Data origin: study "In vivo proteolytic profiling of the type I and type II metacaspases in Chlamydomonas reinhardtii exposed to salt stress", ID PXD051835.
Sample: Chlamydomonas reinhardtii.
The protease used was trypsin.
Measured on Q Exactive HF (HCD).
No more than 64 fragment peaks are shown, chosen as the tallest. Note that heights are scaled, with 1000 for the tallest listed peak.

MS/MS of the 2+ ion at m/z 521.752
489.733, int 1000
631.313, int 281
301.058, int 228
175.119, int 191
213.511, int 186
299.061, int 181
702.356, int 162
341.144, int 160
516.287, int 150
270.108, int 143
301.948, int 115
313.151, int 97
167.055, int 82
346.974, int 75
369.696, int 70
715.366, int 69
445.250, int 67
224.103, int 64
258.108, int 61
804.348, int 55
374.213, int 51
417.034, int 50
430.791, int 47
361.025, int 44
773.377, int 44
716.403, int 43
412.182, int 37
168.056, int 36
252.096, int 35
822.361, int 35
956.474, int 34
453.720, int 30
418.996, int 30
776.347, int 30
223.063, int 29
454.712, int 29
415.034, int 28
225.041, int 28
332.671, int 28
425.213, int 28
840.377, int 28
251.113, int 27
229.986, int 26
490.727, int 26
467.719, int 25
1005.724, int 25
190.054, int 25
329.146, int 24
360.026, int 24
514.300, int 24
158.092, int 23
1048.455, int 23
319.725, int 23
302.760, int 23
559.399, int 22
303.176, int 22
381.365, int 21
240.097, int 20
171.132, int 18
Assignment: (pyro)-QSAAADAAAQR
ID confidence: 99%
Mods: cyclisation to pyroglutamate on the N-terminus | Share of listed intensity explained: 34% | Bonds covered: 8 of 10 | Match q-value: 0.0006 | Source protein: RBR-type E3 ubiquitin transferase (CHLRE_03g150850v5, A0A2K3DVN6) | Location: 87-97 | Taxon: Chlamydomonas reinhardtii | Order taken from the database: Q1-A3
Labelled peaks: {"631.313": "y6", "175.119": "y1", "702.356": "y7", "341.144": "b4", "516.287": "y5", "270.108": "b3", "313.151": "a4", "445.250": "y4", "258.108": "internal-AAD", "374.213": "y3", "773.377": "y8", "412.182": "b5", "252.096": "b3-H2O", "329.146": "internal-AAAD", "158.092": "y1-NH3", "303.176": "y2"}